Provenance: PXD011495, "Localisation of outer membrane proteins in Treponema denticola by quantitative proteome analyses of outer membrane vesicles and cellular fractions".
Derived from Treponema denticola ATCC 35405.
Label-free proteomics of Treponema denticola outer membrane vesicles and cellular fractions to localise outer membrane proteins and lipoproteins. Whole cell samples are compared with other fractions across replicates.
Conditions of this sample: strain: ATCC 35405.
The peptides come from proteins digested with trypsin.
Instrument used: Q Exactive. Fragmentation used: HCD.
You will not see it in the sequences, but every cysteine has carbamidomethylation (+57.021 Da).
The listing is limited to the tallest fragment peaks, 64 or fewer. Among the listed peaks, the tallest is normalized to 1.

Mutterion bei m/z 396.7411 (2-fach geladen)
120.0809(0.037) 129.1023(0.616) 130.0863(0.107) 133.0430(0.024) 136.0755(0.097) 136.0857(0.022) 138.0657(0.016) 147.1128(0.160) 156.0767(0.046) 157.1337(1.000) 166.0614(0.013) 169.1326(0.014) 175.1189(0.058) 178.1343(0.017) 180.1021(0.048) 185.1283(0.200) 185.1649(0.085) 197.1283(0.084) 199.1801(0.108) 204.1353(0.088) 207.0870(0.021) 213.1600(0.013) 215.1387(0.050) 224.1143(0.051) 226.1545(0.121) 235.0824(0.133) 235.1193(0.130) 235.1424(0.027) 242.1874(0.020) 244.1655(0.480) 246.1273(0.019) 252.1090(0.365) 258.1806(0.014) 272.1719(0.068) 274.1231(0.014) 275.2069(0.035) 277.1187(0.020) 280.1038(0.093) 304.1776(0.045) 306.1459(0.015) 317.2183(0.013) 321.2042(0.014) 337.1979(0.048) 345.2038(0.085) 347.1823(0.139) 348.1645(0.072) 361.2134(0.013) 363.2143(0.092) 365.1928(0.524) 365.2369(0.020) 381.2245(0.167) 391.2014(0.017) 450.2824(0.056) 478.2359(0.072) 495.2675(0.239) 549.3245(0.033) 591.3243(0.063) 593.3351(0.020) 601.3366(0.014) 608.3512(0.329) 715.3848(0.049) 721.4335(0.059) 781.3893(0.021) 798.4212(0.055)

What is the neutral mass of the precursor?
Neutral mass: 791.468 Da; formula: (m/z − 1.00728) × 2.

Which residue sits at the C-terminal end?
Lysine (K).

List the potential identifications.
1) ALINHPK [0.99]

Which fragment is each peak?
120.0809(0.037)[?] 129.1023(0.616)[y1-H2O+] 130.0863(0.107)[y1-NH3+] 133.0430(0.024)[?] 136.0755(0.097)[?] 136.0857(0.022)[?] 138.0657(0.016)[?] 147.1128(0.160)[y1+] 156.0767(0.046)[?] 157.1337(1.000)[a2+] 166.0614(0.013)[?] 169.1326(0.014)[?] 175.1189(0.058)[?] 178.1343(0.017)[?] 180.1021(0.048)[?] 185.1283(0.200)[b2+] 185.1649(0.085)[?] 197.1283(0.084)[?] 199.1801(0.108)[?] 204.1353(0.088)[?] 207.0870(0.021)[?] 213.1600(0.013)[?] 215.1387(0.050)[?] 224.1143(0.051)[int NH-CO] 226.1545(0.121)[y2-H2O+] 235.0824(0.133)[?] 235.1193(0.130)[int HP] 235.1424(0.027)[?] 242.1874(0.020)[?] 244.1655(0.480)[y2+] 246.1273(0.019)[?] 252.1090(0.365)[int NH] 258.1806(0.014)[?] 272.1719(0.068)[?] 274.1231(0.014)[?] 275.2069(0.035)[?] 277.1187(0.020)[?] 280.1038(0.093)[?] 304.1776(0.045)[?] 306.1459(0.015)[?] 317.2183(0.013)[?] 321.2042(0.014)[?] 337.1979(0.048)[?] 345.2038(0.085)[?] 347.1823(0.139)[?] 348.1645(0.072)[?] 361.2134(0.013)[?] 363.2143(0.092)[y3-H2O+] 365.1928(0.524)[int INH] 365.2369(0.020)[?] 381.2245(0.167)[y3+] 391.2014(0.017)[?] 450.2824(0.056)[?] 478.2359(0.072)[y4-NH3+] 495.2675(0.239)[y4+] 549.3245(0.033)[?] 591.3243(0.063)[y5-NH3+] 593.3351(0.020)[?] 601.3366(0.014)[?] 608.3512(0.329)[y5+] 715.3848(0.049)[?] 721.4335(0.059)[y6+] 781.3893(0.021)[?] 798.4212(0.055)[?]